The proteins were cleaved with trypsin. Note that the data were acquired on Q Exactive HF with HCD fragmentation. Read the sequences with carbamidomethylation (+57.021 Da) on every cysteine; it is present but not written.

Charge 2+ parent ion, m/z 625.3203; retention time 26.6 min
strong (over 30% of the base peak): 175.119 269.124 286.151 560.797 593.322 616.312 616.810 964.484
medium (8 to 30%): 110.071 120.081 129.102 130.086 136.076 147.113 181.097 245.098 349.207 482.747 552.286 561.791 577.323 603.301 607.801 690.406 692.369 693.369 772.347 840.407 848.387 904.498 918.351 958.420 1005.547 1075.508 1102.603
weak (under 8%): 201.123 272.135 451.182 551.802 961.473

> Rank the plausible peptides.
M[Oxidation]PTDVLEVTTK
Confidence: 99%

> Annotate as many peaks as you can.
129.102	y1-H2O
130.086	y1-NH3
147.113	y1
181.097	b2-CH4SO
245.098	b2
349.207	y3
551.802	y10^2
577.323	y5
593.322	precursor-CH4SO^2
616.312	precursor-H2O^2
616.810	precursor-NH3^2
690.406	y6
904.498	y8
1005.547	y9
1102.603	y10

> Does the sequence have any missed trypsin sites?
None were missed.